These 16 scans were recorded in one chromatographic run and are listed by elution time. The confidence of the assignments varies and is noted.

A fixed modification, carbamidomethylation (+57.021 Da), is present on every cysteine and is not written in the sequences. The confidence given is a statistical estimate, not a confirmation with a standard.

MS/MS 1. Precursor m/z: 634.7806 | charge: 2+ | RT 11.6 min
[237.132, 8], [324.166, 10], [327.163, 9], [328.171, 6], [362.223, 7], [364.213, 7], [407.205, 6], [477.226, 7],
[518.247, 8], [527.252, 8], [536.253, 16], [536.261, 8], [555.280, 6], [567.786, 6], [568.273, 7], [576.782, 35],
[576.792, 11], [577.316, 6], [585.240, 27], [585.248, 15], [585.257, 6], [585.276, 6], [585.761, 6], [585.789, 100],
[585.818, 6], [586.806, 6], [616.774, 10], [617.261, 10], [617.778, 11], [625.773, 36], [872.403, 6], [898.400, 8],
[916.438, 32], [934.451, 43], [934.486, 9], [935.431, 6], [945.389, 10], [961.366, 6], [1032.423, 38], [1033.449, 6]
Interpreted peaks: 585.789 (p-H3PO4++); 934.451 (y9-H3PO4); 1032.423 (y9); 625.773 (p-H2O++); 536.253 (y10-H3PO4++); 585.248 (y10++); 945.389 (y8); 324.166 (b3); 237.132 (b2); 477.226 (y4); 407.205 (b4-H2O)
Proposed sequence: VHSTS[+79.9663]SLDSQK
Estimated confidence: 0.30
Lower-ranked matches: VHSTSS[+79.9663]LDSQK, probability 0.30; VHST[+79.9663]SSLDSQK, probability 0.20; VHSTSSLDS[+79.9663]QK, probability 0.05
These differ only in where the modification sits.
Taxon: Homo sapiens

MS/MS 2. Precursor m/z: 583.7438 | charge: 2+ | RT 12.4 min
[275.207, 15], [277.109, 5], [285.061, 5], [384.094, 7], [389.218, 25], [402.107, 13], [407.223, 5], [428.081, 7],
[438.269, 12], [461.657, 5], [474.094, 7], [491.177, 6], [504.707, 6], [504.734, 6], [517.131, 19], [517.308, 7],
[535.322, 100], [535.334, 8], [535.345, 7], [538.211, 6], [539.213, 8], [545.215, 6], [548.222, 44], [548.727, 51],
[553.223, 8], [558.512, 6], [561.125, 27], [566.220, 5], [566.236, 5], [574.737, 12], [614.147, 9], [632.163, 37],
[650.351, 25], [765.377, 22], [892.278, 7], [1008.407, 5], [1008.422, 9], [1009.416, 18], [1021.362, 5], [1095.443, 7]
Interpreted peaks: 535.322 (y4); 548.727 (y8++ iso1); 548.222 (y8++); 632.163 (b5); 561.125 (int. SY[+79.9663]DD); 650.351 (y5); 389.218 (int. PYK); 765.377 (y6); 517.131 (b4); 275.207 (y2); 402.107 (b3); 438.269 (y3); 574.737 (p-H2O++); 614.147 (b5-H2O); 539.213 (y8-H2O++); 1095.443 (y8); 474.094 (int. Y[+79.9663]DD); 892.278 (b7); 384.094 (b3-H2O); 504.707 (y7++); 491.177 (int. DDPY); 1008.407 (y7)
Proposed sequence: ASY[+79.9663]DDPYKK
Estimated confidence: 0.99
Taxon: Homo sapiens

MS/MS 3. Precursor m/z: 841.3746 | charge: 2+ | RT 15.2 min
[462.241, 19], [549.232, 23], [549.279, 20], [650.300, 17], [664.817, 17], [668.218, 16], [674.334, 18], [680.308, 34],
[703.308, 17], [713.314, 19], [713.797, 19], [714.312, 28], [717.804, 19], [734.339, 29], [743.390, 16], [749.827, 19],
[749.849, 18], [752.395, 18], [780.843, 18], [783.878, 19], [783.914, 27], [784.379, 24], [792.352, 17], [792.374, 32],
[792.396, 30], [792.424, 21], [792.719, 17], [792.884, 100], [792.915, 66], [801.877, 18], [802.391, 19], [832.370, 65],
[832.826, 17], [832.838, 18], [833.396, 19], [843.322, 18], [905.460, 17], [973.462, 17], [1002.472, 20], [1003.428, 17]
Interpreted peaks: 832.370 (p-H2O++); 792.374 (p-H3PO4++); 664.817 (y13-H2O++)
Proposed sequence: S[+79.9663]PAPGAPTRS[+79.9663]PSTPAK
Estimated confidence: 0.15
Lower-ranked matches: SPAPGAPTRS[+79.9663]PST[+79.9663]PAK, probability 0.10; SPAPGAPTRS[+79.9663]PS[+79.9663]TPAK, probability 0.10; S[+79.9663]PAPGAPTRSPS[+79.9663]TPAK, probability 0.05
These differ only in where the modification sits.

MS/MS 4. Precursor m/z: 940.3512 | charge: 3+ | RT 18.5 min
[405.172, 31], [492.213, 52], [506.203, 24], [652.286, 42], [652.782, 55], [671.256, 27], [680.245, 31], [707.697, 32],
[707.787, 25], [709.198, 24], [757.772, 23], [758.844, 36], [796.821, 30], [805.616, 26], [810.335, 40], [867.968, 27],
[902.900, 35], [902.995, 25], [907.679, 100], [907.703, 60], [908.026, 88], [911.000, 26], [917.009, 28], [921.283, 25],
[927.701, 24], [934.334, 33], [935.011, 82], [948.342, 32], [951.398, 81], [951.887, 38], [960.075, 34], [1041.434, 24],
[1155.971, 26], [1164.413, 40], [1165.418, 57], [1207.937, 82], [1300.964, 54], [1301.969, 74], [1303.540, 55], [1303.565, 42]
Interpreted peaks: 907.679 (p-H3PO4+++); 1207.937 (y20++); 1300.964 (y22++); 492.213 (b5); 1164.413 (y19++); 934.334 (p-H2O+++); 405.172 (b4)
Proposed sequence: AFGESSTESDEEEEEGCGHT[+79.9663]HCVR
Estimated confidence: 0.40
Lower-ranked matches: AFGESSTES[+79.9663]DEEEEEGCGHTHCVR, probability 0.15
These differ only in where the modification sits.

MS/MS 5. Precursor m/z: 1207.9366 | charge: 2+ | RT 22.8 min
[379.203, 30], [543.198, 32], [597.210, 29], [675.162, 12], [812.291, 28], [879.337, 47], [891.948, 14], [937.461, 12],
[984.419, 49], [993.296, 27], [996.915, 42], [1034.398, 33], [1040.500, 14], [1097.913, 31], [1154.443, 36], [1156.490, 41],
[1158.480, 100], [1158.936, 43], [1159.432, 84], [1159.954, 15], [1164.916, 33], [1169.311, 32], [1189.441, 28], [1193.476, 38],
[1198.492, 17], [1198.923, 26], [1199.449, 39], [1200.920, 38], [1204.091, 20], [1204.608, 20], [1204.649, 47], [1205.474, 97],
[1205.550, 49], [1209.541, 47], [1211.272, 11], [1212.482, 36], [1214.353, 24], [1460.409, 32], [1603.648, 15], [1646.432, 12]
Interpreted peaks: 1159.432 (p-H3PO4++ iso1); 1158.936 (p-H3PO4++); 1460.409 (b13-H2O); 379.203 (y3); 1198.923 (p-H2O++); 1603.648 (y14); 937.461 (y8); 675.162 (b6)
Proposed sequence: YGGDS[+79.9663]DHPS[+79.9663]DGETSVQPM[+15.9949]MTK
Estimated confidence: 0.15
Lower-ranked matches: Y[+79.9663]GGDSDHPS[+79.9663]DGETSVQPM[+15.9949]MTK, probability 0.15; YGGDSDHPS[+79.9663]DGET[+79.9663]SVQPM[+15.9949]MTK, probability 0.15; YGGDSDHPS[+79.9663]DGETS[+79.9663]VQPM[+15.9949]MTK, probability 0.05
These differ only in where the modification sits.

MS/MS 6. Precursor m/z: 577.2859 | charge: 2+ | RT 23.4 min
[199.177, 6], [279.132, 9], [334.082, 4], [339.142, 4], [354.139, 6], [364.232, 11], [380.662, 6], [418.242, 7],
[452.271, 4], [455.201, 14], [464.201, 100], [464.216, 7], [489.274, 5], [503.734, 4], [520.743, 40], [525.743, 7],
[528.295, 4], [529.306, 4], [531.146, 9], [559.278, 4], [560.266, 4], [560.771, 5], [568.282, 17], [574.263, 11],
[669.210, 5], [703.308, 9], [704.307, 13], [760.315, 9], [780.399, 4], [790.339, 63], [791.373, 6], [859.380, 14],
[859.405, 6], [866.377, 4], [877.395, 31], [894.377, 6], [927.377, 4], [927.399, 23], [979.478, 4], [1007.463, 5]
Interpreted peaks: 464.201 (y7++); 790.339 (y6); 520.743 (y8++); 927.399 (y7); 568.282 (p-H2O++); 455.201 (y7-H2O++); 364.232 (b3); 574.263 (y4); 531.146 (int. SEAY[+79.9663]); 703.308 (y5); 894.377 (b7); 354.139 (int. HSE); 1007.463 (b8); 528.295 (p-H3PO4++); 866.377 (a7)
Proposed sequence: LLHSEAY[+79.9663]LK
Estimated confidence: 0.99
Taxon: Homo sapiens

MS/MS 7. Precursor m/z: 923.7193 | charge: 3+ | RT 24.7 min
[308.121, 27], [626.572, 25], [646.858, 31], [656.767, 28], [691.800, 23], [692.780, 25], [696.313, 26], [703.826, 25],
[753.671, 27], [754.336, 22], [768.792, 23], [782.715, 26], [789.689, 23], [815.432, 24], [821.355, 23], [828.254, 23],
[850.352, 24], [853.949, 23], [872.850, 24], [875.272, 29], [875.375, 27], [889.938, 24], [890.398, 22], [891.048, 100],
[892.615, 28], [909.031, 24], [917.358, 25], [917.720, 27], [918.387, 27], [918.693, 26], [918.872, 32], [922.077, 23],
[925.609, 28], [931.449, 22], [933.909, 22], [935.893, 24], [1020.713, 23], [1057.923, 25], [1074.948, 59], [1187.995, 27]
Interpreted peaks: 891.048 (p-H3PO4+++); 1074.948 (y19++); 917.720 (p-H2O+++); 1187.995 (y21++); 308.121 (b3); 917.358 (y7-NH3); 850.352 (y23+++)
Proposed sequence: GYSSPEPDIQDSSGSEAQS[+79.9663]VKPS[+79.9663]TR
Estimated confidence: 0.05
Lower-ranked matches: GYSSPEPDIQDSSGS[+79.9663]EAQS[+79.9663]VKPSTR, probability 0.05; GYSSPEPDIQDS[+79.9663]SGSEAQS[+79.9663]VKPSTR, probability 0.05; GYSSPEPDIQDSS[+79.9663]GSEAQS[+79.9663]VKPSTR, probability 0.05
These differ only in where the modification sits.

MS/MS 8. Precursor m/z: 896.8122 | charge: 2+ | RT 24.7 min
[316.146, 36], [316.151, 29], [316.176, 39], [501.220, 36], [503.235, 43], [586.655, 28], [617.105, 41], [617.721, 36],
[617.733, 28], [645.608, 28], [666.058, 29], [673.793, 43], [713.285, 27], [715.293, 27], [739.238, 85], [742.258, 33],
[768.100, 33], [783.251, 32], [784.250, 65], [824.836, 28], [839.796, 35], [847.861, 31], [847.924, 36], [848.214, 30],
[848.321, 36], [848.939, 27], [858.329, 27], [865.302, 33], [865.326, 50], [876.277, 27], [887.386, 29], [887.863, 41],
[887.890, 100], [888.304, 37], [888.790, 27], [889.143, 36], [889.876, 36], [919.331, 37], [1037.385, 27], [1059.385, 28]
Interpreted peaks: 739.238 (y10++); 888.304 (p-NH3++); 919.331 (b7); 617.721 (y9++); 316.151 (b3); 1059.385 (b9-CH4SO)
Proposed sequence: DLSY[+79.9663]CLSGM[+15.9949]Y[+79.9663]DHR
Estimated confidence: 0.45
Lower-ranked matches: DLSYCLS[+79.9663]GM[+15.9949]Y[+79.9663]DHR, probability 0.35; DLSY[+79.9663]CLS[+79.9663]GM[+15.9949]YDHR, probability 0.05
These differ only in where the modification sits.
Taxon: Homo sapiens

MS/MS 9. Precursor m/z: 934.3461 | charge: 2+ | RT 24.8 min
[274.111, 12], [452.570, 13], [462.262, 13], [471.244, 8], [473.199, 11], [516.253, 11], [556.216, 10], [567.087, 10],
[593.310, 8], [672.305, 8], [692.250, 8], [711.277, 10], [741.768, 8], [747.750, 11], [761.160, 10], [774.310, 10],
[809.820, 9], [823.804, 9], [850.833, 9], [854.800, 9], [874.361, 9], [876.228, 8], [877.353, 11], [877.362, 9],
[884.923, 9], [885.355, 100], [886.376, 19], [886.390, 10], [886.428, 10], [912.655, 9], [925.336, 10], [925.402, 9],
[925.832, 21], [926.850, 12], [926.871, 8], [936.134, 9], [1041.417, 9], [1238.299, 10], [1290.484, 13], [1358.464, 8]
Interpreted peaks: 885.355 (p-H3PO4++); 925.832 (p-NH3++); 1290.484 (y12); 556.216 (y5); 925.336 (p-H2O++); 692.250 (b8)
Proposed sequence: MGGGGAM[+15.9949]NMGDPYGS[+79.9663]GGQK
Estimated confidence: 0.30
Lower-ranked matches: M[+15.9949]GGGGAMNMGDPYGS[+79.9663]GGQK, probability 0.15; MGGGGAM[+15.9949]NMGDPY[+79.9663]GSGGQK, probability 0.15
These differ only in where the modification sits.

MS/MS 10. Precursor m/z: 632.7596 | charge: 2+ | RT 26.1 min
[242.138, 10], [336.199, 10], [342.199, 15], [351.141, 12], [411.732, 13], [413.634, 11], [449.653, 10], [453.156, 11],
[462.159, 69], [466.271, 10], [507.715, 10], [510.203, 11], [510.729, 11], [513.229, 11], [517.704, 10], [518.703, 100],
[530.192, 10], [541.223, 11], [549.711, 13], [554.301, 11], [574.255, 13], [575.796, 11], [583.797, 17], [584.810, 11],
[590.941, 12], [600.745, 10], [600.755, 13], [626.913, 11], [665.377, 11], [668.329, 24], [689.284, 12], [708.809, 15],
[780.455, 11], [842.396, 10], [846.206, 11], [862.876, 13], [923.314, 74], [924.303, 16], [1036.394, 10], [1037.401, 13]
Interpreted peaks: 518.703 (y7++); 923.314 (y6); 462.159 (y6++); 342.199 (b3); 600.755 (p-CH4SO++); 1037.401 (y7 iso1); 413.634 (y5++); 453.156 (y6-H2O++); 1036.394 (y7)
Proposed sequence: VELPTCM[+15.9949]Y[+79.9663]R
Estimated confidence: 0.85
Taxon: Homo sapiens

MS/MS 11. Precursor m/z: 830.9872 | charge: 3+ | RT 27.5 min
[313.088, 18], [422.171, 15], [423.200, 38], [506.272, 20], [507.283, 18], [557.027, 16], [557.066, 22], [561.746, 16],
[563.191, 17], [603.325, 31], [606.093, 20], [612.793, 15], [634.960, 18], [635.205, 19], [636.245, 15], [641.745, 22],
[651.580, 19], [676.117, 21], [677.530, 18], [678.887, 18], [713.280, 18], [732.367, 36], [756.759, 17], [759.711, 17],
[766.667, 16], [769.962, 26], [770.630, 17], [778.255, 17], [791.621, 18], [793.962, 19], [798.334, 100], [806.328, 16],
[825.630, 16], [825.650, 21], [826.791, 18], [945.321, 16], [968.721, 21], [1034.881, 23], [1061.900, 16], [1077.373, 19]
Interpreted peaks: 732.367 (y6); 603.325 (y5); 506.272 (y4); 778.255 (b14-H2O++); 561.746 (y10++)
Proposed sequence: HSSY[+79.9663]PAGTEDDEGM[+15.9949]GEEPSPFR
Estimated confidence: 0.20
Lower-ranked matches: HSS[+79.9663]YPAGTEDDEGM[+15.9949]GEEPSPFR, probability 0.20; HS[+79.9663]SYPAGTEDDEGM[+15.9949]GEEPSPFR, probability 0.15
These differ only in where the modification sits.

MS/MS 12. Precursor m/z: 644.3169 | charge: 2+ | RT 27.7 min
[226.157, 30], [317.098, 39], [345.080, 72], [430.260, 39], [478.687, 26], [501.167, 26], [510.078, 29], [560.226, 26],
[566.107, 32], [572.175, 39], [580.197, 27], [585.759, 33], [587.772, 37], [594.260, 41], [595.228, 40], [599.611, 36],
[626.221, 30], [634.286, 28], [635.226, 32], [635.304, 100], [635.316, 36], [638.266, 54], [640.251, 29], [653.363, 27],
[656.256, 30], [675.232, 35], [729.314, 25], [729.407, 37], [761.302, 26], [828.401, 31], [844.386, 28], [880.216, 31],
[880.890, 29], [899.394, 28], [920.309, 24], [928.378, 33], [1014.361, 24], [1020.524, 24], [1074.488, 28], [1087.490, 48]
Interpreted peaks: 430.260 (y4); 587.772 (y10++); 729.407 (y7); 635.316 (p-H2O++); 226.157 (y2-H2O)
Proposed sequence: LT[+79.9663]YTAEVSVPK
Estimated confidence: 0.55
Lower-ranked matches: LTY[+79.9663]TAEVSVPK, probability 0.20; LTYT[+79.9663]AEVSVPK, probability 0.15
These differ only in where the modification sits.
Taxon: Homo sapiens

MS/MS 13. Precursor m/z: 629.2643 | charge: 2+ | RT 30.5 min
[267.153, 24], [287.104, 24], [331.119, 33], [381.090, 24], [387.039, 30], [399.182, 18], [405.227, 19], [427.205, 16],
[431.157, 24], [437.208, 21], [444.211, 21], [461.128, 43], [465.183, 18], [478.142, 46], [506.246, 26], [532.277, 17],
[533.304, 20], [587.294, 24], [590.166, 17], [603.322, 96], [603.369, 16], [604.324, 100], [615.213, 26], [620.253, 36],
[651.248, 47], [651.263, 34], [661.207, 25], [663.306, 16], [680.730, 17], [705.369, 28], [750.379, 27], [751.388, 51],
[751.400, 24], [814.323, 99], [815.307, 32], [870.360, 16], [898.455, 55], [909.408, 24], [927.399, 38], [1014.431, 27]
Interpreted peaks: 814.323 (y6); 651.248 (y5); 927.399 (y7); 620.253 (p-H2O++); 331.119 (b4); 1014.431 (y8); 444.211 (b5)
Proposed sequence: GGESIYGGY[+79.9663]FK
Estimated confidence: 0.90
Taxon: Homo sapiens

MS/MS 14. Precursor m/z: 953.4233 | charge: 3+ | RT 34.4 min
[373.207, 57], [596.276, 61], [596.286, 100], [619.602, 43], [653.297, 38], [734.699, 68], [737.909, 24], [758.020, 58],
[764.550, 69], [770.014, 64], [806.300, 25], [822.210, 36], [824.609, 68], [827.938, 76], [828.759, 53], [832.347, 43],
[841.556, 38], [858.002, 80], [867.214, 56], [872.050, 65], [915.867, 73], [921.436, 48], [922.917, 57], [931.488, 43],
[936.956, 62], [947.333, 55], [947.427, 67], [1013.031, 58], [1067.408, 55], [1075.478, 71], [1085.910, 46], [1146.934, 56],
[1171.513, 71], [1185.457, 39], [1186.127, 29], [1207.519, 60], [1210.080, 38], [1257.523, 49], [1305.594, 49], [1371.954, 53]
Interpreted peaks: 1075.478 (y17-H2O++); 1171.513 (y19++); 947.427 (p-H2O+++); 596.276 (y9++); 373.207 (y3); 1305.594 (y10); 1257.523 (y21++); 653.297 (y10++)
Proposed sequence: SASVTASSES[+79.9663]PVEIQNPY[+79.9663]LHVEPEK
Estimated confidence: 0.30
Lower-ranked matches: SASVTASS[+79.9663]ESPVEIQNPY[+79.9663]LHVEPEK, probability 0.05; SASVTAS[+79.9663]SESPVEIQNPY[+79.9663]LHVEPEK, probability 0.05; S[+79.9663]ASVTASSESPVEIQNPY[+79.9663]LHVEPEK, probability 0.05
These differ only in where the modification sits.

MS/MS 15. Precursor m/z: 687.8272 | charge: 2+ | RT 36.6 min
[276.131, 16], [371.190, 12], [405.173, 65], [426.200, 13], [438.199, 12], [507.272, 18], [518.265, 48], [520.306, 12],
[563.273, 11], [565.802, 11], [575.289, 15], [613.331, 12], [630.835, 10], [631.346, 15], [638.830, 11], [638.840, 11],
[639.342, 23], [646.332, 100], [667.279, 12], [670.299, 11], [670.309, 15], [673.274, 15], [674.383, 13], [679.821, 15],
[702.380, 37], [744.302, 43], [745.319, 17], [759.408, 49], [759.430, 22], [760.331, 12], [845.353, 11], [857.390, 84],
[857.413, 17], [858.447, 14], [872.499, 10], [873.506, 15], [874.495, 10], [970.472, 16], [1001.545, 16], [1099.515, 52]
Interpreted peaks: 646.332 (y6-H3PO4); 857.390 (y7); 405.173 (b3); 1099.515 (y9); 759.408 (y7-H3PO4); 518.265 (b4); 744.302 (y6); 702.380 (b6); 1001.545 (y9-H3PO4); 970.472 (y8); 276.131 (b2); 575.289 (y5-H3PO4); 631.346 (b5); 673.274 (y5); 674.383 (a6); 371.190 (int. QEL); 613.331 (b5-H2O); 638.840 (p-H3PO4++); 872.499 (y8-H3PO4)
Proposed sequence: FQELLAS[+79.9663]PAYR
Estimated confidence: 0.99
Taxon: Homo sapiens

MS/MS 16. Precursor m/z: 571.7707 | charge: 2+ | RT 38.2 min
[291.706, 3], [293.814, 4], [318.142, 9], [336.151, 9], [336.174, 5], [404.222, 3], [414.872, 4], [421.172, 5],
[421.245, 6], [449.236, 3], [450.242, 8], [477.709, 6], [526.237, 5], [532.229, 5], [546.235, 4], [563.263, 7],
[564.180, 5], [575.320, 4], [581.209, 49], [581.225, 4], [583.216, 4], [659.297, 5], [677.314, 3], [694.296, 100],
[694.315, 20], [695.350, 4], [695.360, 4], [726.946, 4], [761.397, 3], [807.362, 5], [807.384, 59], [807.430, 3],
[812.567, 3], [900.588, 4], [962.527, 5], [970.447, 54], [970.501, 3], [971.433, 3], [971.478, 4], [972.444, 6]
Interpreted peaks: 694.296 (y4); 807.384 (y5); 970.447 (y6); 581.209 (y3); 336.151 (b3); 318.142 (b3-H2O); 563.263 (p-NH3++); 421.245 (a4); 564.180 (y3-NH3); 449.236 (b4)
Proposed sequence: TAYLLY[+79.9663]YR
Estimated confidence: 0.50
Lower-ranked matches: TAYLLYY[+79.9663]R, probability 0.45
These differ only in where the modification sits.
Taxon: Homo sapiens

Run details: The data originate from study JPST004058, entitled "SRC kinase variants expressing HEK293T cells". Source species: Homo sapiens. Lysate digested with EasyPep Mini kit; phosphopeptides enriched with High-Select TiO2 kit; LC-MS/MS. Experimental condition: strain: HEK293T; material: cell lysate; extract: TiO2 phosphopeptide enrichment. enzyme=trypsin.